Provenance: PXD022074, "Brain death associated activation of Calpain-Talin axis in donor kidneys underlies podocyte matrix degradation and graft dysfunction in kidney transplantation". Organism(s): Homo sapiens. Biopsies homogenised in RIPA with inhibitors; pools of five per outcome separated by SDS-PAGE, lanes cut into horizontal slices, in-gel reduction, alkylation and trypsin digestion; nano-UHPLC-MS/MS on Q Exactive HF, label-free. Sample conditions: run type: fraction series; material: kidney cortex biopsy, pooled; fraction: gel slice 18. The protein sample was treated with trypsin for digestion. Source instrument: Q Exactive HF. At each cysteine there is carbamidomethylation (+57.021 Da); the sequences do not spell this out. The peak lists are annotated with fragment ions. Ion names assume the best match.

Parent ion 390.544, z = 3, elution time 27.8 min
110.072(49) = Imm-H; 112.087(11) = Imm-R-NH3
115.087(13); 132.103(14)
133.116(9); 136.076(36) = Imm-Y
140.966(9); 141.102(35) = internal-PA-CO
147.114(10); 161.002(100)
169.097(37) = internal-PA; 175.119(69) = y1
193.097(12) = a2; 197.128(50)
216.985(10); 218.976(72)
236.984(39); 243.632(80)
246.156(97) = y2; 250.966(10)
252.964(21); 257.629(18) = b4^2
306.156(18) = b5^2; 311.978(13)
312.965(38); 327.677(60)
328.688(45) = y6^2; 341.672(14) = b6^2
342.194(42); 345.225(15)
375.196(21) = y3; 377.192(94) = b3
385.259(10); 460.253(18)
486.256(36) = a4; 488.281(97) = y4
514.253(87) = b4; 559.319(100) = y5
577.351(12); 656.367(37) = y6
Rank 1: GYRHPALEAR
Assignment confidence: near certain
Other contenders: -
Modifications: none
Elemental formula: C51H80N18O14
Intensity explained: 59%
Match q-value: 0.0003
Species: Homo sapiens
Measured neutral mass: 1168.610 Da